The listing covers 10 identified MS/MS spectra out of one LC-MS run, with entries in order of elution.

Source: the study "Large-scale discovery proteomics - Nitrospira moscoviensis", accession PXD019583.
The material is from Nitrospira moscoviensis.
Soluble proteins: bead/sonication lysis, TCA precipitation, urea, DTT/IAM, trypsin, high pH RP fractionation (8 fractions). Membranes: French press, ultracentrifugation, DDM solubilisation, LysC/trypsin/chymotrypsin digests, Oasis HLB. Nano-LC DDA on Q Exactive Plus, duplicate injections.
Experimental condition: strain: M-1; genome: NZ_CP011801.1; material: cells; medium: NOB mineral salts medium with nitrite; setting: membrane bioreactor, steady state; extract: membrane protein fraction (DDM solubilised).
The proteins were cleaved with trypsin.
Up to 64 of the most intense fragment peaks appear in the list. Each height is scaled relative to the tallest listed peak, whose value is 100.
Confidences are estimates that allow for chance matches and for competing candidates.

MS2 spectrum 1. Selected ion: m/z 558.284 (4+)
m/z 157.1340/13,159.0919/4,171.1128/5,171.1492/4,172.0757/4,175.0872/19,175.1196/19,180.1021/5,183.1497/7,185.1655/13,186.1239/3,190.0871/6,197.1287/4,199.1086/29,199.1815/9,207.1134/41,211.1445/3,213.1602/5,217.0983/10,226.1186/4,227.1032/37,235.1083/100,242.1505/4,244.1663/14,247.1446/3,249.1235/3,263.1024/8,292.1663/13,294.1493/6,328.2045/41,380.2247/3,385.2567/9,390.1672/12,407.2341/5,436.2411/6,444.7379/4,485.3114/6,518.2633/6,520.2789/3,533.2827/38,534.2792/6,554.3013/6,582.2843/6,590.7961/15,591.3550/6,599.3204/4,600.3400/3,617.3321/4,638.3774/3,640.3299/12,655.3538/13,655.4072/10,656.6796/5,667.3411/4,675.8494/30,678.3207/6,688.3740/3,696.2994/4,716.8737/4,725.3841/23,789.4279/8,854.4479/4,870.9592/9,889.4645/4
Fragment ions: 175.1196: y1; 385.2567: y3; 655.4072: y5; 328.2045: y5++; 436.2411: y7++; 533.2827: y9++; 590.7961: y10++; 640.3299: y11++; 675.8494: y12++; 725.3841: y13++; 789.4279: y14++; 870.9592: y15++; 263.1024: b2; 638.3774: y5-NH3; 854.4479: y7-NH3; 582.2843: y10-NH3++; 667.3411: y12-NH3++; 716.8737: y13-NH3++; 235.1083: a2; 171.1128: int. VA; 183.1497: int. PI-CO; 199.1086: int. PE-CO; 211.1445: int. PI; 227.1032: int. PE; 292.1663: int. YK; 390.1672: int. PEY; 518.2633: int. PEYK; 520.2789: int. EYKV; 617.3321: int. PEYKV
Match: DFPEYKVAVDGHTDNRPIR at M+1 (0.99)
Matched intensity: 65% | Taxon: Nitrospira moscoviensis | Order taken from the database: D1-F2, P3-E4, G11-H12, T13-D14, N15-R16, P17-I18

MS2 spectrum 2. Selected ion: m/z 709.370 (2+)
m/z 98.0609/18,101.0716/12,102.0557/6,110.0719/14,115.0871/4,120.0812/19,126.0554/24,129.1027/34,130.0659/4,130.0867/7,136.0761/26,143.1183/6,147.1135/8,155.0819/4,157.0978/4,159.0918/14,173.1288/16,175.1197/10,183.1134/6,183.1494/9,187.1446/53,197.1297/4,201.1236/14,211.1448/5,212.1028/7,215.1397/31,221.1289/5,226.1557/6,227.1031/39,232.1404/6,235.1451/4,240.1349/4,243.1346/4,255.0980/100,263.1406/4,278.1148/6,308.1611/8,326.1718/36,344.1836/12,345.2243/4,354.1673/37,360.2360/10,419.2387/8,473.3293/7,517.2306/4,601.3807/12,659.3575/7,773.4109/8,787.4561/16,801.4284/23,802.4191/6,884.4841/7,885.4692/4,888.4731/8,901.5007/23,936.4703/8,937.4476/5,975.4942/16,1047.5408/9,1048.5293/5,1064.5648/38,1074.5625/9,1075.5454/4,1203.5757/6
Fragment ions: 147.1135: y1; 360.2360: y3; 601.3807: y5; 787.4561: y6; 901.5007: y7; 1064.5648: y8; 126.0554: b1; 255.0980: b2; 354.1673: b3; 517.2306: b4; 129.1027: y1-H2O; 130.0867: y1-NH3; 884.4841: y7-NH3; 1047.5408: y8-NH3; 98.0609: a1; 227.1031: a2; 326.1718: a3; 235.1451: int. VY-CO; 263.1406: int. VY; 278.1148: int. YN; 101.0716: Q immonium; 102.0557: E immonium; 136.0761: Y immonium; 159.0918: W immonium
Match: [Formyl]-PEVYNWQLGRK (0.85) or anything else (0.15)
Matched intensity: 57% | Order taken from the database: Q7-L8, G9-R10

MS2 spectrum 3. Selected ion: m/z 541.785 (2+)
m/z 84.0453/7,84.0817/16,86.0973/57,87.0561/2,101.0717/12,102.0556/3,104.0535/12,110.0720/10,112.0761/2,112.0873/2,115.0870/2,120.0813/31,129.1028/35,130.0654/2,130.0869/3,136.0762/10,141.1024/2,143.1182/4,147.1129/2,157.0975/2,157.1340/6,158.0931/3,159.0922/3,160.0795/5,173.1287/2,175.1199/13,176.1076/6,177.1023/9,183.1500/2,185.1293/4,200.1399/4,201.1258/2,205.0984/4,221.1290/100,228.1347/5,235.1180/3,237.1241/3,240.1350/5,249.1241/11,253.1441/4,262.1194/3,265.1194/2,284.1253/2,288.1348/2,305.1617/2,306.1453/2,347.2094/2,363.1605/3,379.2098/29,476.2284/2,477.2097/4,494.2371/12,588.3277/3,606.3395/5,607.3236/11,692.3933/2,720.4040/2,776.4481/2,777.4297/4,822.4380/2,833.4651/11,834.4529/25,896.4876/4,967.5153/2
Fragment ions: 175.1199: y1; 379.2098: y3; 494.2371: y4; 607.3236: y5; 720.4040: y6; 777.4297: y7; 834.4529: y8; 249.1241: b2; 306.1453: b3; 363.1605: b4; 158.0931: y1-NH3; 305.1617: y2-NH3; 476.2284: y4-H2O; 477.2097: y4-NH3; 288.1348: b3-H2O; 221.1290: a2; 177.1023: int. FG-CO; 205.0984: int. FG; 228.1347: int. GGI; 262.1194: int. FGG; 86.0973: L/I immonium; 112.0873: R-NH3 immonium; 120.0813: F immonium
Match: TFGGIIN[Deamidated]GFR (0.99)
Matched intensity: 61% | Taxon: Nitrospira moscoviensis | Order taken from the database: T1-F2, G8-F9

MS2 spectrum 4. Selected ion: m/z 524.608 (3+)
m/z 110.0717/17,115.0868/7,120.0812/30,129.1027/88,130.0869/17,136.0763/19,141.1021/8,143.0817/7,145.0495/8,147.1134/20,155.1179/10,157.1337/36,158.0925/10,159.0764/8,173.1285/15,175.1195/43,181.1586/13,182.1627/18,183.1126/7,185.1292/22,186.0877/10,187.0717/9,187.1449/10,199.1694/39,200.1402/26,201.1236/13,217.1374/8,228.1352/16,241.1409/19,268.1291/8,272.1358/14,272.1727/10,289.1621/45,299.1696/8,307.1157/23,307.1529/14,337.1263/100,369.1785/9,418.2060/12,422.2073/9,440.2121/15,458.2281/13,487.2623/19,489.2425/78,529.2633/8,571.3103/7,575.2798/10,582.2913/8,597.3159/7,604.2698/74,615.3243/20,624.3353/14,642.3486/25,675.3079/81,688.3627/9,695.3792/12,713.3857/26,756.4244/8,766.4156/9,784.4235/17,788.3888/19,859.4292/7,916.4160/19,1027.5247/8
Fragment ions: 175.1195: y1; 289.1621: y2; 418.2060: y3; 489.2425: y4; 604.2698: y5; 675.3079: y6; 788.3888: y7; 859.4292: y8; 458.2281: b4; 571.3103: b5; 642.3486: b6; 713.3857: b7; 784.4235: b8; 158.0925: y1-NH3; 272.1358: y2-NH3; 268.1291: b2-H2O; 369.1785: b3-H2O; 440.2121: b4-H2O; 624.3353: b6-H2O; 695.3792: b7-H2O; 766.4156: b8-H2O; 756.4244: a8; 115.0868: int. AA-CO; 143.0817: int. AA; 157.1337: int. AI-CO; 159.0764: int. AD-CO; 185.1292: int. AI; 187.0717: int. AD
Match: [Formyl]-EKTAIAAALADAENR (0.85) or anything else (0.15)
Matched intensity: 48% | Taxon: Nitrospira moscoviensis | Order taken from the database: E1-A4

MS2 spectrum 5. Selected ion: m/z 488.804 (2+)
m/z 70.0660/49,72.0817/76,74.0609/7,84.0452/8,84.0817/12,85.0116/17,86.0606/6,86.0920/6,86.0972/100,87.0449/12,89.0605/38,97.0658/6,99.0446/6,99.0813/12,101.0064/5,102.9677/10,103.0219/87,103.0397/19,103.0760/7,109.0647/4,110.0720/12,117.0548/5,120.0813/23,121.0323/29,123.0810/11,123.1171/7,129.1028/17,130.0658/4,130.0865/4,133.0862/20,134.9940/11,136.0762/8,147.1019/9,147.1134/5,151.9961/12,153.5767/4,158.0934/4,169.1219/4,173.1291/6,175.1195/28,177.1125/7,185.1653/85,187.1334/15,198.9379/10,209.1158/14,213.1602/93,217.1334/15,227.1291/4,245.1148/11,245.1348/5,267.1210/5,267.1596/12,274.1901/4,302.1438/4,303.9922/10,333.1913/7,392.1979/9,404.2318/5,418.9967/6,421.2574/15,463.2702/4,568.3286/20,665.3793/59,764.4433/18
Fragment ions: 175.1195: y1; 274.1901: y2; 421.2574: y3; 568.3286: y4; 665.3793: y5; 333.1913: y5++; 764.4433: y6; 213.1602: b2; 158.0934: y1-NH3; 404.2318: y3-NH3; 185.1653: a2; 392.1979: int. PFF; 70.0660: P immonium; 72.0817: V immonium; 86.0972: L/I immonium; 120.0813: F immonium
Match: LVVPFFVR (0.99)
Matched intensity: 52% | Taxon: Nitrospira moscoviensis | Order taken from the database: L1-V2

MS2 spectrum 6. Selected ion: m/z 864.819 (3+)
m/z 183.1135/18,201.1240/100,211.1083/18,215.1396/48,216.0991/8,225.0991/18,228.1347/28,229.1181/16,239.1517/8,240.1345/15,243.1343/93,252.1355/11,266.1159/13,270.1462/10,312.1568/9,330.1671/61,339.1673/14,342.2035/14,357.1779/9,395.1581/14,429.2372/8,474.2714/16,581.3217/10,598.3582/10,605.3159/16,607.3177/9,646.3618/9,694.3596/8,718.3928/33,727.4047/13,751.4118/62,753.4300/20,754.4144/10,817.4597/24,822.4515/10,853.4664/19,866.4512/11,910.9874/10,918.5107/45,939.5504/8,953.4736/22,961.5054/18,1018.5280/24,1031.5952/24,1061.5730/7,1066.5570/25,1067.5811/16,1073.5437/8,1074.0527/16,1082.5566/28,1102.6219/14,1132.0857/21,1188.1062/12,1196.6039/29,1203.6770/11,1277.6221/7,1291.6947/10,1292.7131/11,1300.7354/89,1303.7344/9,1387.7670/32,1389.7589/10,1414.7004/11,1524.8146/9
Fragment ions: 474.2714: y4; 605.3159: y5; 718.3928: y6; 817.4597: y7; 918.5107: y8; 1031.5952: y9; 1102.6219: y10; 1203.6770: y11; 1300.7354: y12; 1387.7670: y13; 1524.8146: y14; 1061.5730: y19++; 243.1343: b2; 342.2035: b3; 598.3582: b5; 727.4047: b6; 939.5504: b8; 1291.6947: b11; 646.3618: b11++; 754.4144: y14-NH3++; 581.3217: b5-NH3; 215.1396: a2; 183.1135: int. TV-H2O; 201.1240: int. TV; 211.1083: int. EV-H2O; 225.0991: int. HS; 228.1347: int. VQ; 229.1181: int. EV; 252.1355: int. PTA-H2O; 270.1462: int. PTA; 339.1673: int. EVQ-H2O; 357.1779: int. EVQ
Match: IEVQKEIVQHSPTALTVIMGLER at M+1 (0.99)
Matched intensity: 59% | Taxon: Nitrospira moscoviensis | Order taken from the database: I1-E2, I7-V8, G20-R23

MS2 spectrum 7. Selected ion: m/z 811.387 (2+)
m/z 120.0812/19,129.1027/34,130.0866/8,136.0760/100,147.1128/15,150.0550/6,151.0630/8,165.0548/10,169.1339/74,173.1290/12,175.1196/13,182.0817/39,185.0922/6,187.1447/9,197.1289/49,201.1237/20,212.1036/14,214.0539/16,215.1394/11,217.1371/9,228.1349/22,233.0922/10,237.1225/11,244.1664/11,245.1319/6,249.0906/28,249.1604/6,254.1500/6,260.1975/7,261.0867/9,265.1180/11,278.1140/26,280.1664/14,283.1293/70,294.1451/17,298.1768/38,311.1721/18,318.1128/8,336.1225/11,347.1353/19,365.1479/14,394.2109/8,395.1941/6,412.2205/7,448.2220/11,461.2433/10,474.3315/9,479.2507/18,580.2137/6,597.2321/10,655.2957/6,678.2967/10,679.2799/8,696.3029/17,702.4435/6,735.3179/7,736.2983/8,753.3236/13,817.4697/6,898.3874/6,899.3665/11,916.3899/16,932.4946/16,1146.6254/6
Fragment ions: 182.0817: y1; 283.1293: y2; 479.2507: y4; 249.0906: b2; 336.1225: b3; 597.2321: b5; 696.3029: b6; 753.3236: b7; 916.3899: b8; 265.1180: y2-H2O; 461.2433: y4-H2O; 185.0922: b2-CH4SO; 318.1128: b3-H2O; 580.2137: b5-NH3; 678.2967: b6-H2O; 679.2799: b6-NH3; 735.3179: b7-H2O; 736.2983: b7-NH3; 899.3665: b8-NH3; 169.1339: int. PV-CO; 173.1290: int. VT-CO; 197.1289: int. PV; 201.1237: int. VT; 212.1036: int. NP; 228.1349: int. IN; 280.1664: int. PVT-H2O; 298.1768: int. PVT; 311.1721: int. NPV; 412.2205: int. NPVT; 448.2220: int. SFNV; 120.0812: F immonium; 136.0760: Y immonium
Match: TM[Oxidation]SFNVGYINPVTY (0.99)
Matched intensity: 67% | Taxon: Nitrospira moscoviensis | Order taken from the database: T1-M2, F4-N5, I9-N10, P11-V12

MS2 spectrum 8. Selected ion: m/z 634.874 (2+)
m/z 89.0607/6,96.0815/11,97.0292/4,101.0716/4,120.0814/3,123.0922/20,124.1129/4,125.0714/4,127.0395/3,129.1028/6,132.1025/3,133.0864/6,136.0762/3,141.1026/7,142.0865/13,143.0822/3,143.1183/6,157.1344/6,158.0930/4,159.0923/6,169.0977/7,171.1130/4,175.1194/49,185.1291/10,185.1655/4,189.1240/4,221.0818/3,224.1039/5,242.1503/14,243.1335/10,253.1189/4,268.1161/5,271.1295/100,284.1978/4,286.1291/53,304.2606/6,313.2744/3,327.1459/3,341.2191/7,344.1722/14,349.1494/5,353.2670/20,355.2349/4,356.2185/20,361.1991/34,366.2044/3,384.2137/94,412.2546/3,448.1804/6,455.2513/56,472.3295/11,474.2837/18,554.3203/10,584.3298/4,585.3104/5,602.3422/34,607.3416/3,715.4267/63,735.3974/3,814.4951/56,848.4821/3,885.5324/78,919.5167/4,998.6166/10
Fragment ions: 175.1194: y1; 361.1991: y2; 474.2837: y3; 602.3422: y4; 715.4267: y5; 814.4951: y6; 885.5324: y7; 998.6166: y8; 271.1295: b2; 384.2137: b3; 455.2513: b4; 554.3203: b5; 158.0930: y1-NH3; 344.1722: y2-NH3; 584.3298: y4-H2O; 585.3104: y4-NH3; 253.1189: b2-H2O; 366.2044: b3-H2O; 243.1335: a2; 356.2185: a3; 143.1183: int. AV-CO; 157.1344: int. LA-CO; 171.1130: int. AV; 185.1291: int. LA; 242.1503: int. LQ; 284.1978: int. LAV; 341.2191: int. VLQ; 355.2349: int. LQL; 412.2546: int. AVLQ; 101.0716: Q immonium; 159.0923: W immonium
Match: [Formyl]-ELLAVLQLWR (0.90)
Matched intensity: 75% | Order taken from the database: E1-L2

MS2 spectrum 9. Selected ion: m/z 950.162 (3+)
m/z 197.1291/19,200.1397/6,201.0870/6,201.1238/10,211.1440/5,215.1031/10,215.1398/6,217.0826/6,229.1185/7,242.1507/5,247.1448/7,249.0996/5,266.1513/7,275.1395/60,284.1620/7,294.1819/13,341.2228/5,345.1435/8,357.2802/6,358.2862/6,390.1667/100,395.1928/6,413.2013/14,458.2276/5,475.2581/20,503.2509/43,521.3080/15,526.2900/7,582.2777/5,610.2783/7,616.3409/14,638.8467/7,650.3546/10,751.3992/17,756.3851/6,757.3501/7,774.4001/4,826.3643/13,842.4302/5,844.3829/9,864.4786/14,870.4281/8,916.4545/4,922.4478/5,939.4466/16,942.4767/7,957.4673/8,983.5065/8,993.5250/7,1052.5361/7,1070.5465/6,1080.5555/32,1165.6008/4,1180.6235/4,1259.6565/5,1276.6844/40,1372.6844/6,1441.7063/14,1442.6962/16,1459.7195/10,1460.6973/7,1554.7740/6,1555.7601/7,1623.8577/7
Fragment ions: 294.1819: y2; 521.3080: y4; 650.3546: y5; 751.3992: y6; 864.4786: y7; 993.5250: y8; 1080.5555: y9; 1276.6844: y11; 638.8467: y11++; 1623.8577: y14; 275.1395: b2; 390.1667: b3; 503.2509: b4; 616.3409: b5; 774.4001: b7; 1372.6844: b11; 1459.7195: b12; 1259.6565: y11-NH3; 756.3851: b7-H2O; 942.4767: b8-H2O; 1070.5465: b9-H2O; 1441.7063: b12-H2O; 1442.6962: b12-NH3; 1554.7740: b13-H2O; 1555.7601: b13-NH3; 247.1448: a2; 475.2581: a4; 197.1291: int. PV; 201.1238: int. SI; 211.1440: int. IP; 215.1031: int. VD; 215.1398: int. LT; 217.0826: int. SE; 229.1185: int. DL; 266.1513: int. PVS-H2O; 284.1620: int. PVS; 345.1435: int. TEN; 413.2013: int. PVSE; 458.2276: int. LTEN; 526.2900: int. PVSEL
Match: [Formyl]-FVDLIGTWQHFSIPVSELTENLFK (0.85) or anything else (0.15)
Matched intensity: 79% | Taxon: Nitrospira moscoviensis | Order taken from the database: F1-V2, G6-T7, W8-H10, P14-V15, N21-L22, F23-K24

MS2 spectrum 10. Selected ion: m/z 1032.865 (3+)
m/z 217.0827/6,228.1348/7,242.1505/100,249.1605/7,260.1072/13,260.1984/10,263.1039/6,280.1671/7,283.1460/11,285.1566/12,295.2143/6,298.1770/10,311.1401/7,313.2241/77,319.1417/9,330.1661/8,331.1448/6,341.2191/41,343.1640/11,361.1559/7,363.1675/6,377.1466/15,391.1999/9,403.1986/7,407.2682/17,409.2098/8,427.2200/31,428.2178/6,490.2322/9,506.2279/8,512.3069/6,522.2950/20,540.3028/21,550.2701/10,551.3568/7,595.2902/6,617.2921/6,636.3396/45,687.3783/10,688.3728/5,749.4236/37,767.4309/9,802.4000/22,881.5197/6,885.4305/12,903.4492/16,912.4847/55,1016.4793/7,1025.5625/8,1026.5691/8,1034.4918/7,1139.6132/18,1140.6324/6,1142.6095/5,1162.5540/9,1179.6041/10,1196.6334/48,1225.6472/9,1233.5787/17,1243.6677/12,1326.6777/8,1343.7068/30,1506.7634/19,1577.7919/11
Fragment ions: 260.1984: y2; 407.2682: y3; 522.2950: y4; 636.3396: y5; 749.4236: y6; 912.4847: y7; 1025.5625: y8; 1139.6132: y9; 1196.6334: y10; 1343.7068: y11; 1506.7634: y12; 1577.7919: y13; 242.1505: b3; 341.2191: b4; 551.3568: b6; 767.4309: b8; 1142.6095: b11; 1243.6677: b12; 1179.6041: y10-NH3; 1326.6777: y11-NH3; 1225.6472: b12-H2O; 313.2241: a4; 217.0827: int. SE; 228.1348: int. NL; 263.1039: int. FD; 280.1671: int. PIS-H2O; 283.1460: int. YF-CO; 285.1566: int. GNL; 298.1770: int. PIS; 311.1401: int. YF; 319.1417: int. FGN; 330.1661: int. ISE; 343.1640: int. IND; 363.1675: int. QAY; 377.1466: int. NDF; 391.1999: int. NLY; 427.2200: int. PISE; 490.2322: int. INDF; 506.2279: int. YIND; 540.3028: int. PISEI; 1026.5691: y8 isotope
Match: ALGVPISEIFDTM[Oxidation]QAYFGNLYINDFLK at M+1 (0.90)
Matched intensity: 79% | Taxon: Nitrospira moscoviensis | Order taken from the database: A1-G3, P5-I6, S7-E8, I9-D11, M13-Q14, L26-K27